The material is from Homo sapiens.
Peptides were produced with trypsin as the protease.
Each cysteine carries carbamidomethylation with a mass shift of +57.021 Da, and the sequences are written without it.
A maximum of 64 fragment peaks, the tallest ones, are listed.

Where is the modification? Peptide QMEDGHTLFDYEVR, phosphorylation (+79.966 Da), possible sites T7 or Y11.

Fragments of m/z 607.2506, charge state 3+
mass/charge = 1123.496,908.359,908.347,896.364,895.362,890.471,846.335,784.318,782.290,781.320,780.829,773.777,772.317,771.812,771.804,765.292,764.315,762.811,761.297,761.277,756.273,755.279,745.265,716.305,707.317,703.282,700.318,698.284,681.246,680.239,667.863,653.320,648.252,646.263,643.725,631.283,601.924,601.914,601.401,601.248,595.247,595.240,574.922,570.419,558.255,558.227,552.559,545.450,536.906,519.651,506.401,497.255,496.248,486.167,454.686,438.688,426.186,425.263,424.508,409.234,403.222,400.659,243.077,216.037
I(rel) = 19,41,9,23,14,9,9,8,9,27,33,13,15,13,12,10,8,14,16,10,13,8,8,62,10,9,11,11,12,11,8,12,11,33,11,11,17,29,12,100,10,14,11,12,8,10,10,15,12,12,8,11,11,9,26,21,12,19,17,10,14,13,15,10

The modification is located at Y11, i.e. QMEDGHTLFDY[Phospho]EVR. The site that agrees with y6(2+) at 454.686, y4 at 646.263 and y6 at 908.359 is Y11 and not T7.

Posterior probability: 99%
Fragment ions:
243.077: b2-NH3
403.222: y3
454.686: y6(2+)
486.167: b4-H2O
601.248: precursor-H2O(3+)
646.263: y4
680.239: b6-H2O
716.305: y11(2+)
761.277: y5
771.812: y12-H2O(2+)
772.317: y12-NH3(2+)
773.777: b12(2+)
780.829: y12(2+)
782.290: b7-NH3
846.335: y13(2+)
895.362: b8-NH3
908.359: y6